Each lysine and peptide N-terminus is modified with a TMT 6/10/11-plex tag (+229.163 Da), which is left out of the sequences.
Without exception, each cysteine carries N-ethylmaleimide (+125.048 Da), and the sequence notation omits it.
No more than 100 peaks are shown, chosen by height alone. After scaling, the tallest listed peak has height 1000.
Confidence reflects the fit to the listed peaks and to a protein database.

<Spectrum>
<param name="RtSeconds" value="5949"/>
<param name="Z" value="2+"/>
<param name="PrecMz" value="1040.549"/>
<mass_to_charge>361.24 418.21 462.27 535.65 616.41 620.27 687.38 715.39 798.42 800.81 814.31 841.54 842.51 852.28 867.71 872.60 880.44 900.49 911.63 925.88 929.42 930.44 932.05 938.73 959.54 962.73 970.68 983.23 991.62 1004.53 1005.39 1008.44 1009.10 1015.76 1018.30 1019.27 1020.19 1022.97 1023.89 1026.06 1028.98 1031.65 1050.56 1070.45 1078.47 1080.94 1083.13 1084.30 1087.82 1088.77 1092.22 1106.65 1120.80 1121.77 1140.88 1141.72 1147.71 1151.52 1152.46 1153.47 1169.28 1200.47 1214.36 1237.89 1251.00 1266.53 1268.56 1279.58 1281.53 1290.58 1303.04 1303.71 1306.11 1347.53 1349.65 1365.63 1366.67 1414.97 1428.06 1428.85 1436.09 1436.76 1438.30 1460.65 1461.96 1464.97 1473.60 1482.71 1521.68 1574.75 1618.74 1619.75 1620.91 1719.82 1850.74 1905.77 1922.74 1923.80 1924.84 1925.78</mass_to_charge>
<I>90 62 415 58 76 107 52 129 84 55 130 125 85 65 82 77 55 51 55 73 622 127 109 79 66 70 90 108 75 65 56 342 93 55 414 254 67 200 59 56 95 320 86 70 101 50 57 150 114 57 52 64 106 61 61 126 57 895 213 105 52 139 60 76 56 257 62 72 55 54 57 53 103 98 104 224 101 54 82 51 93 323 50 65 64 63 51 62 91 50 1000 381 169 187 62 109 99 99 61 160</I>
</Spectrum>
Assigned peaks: 620.27 y5 | 880.44 y7 +FI | 1050.56 y9 +GL | 1151.52 y10 +T | 1266.53 y11 +D | 1365.63 y12 +V | 1521.68 y14 +GV | 1618.74 y15 +P | 1719.82 y16 +T | 361.24 b1 +M | 462.27 b2 +T | 616.41 b4 +PG | 715.39 b5 +V | 814.31 b6 +V | 929.42 b7 +D | 1200.47 b10 +TGL | 1460.65 b12 +FI | 1574.75 b13 +N | 1905.77 b16 +MAE | 1070.45 b9-NH3 | 687.38 a5 | 1347.53 b11 or y12-H2O | 1031.65 p-H2O²⁺ | 930.44 b7 13C | 1152.46 y10 13C | 1366.67 y12 13C | 1619.75 y15 13C
Candidates:
  MTPGVVDTGLFINMAER: firm
Modified residues: only the fixed ones
Calculated monoisotopic mass: 2079.0696 Da
Explained intensity: 47%
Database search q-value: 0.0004
Neutral mass: 2079.083 Da

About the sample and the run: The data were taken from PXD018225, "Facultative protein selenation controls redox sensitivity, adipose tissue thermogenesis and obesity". This sample is of Mus musculus origin. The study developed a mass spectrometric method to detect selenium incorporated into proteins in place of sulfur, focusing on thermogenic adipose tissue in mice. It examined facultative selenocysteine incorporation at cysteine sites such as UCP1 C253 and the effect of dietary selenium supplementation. Enzyme used for proteolysis: trypsin. Fragmentation by CID; spectra measured on LTQ Orbitrap Velos. The fragment scans are low resolution (about ±0.5 m/z).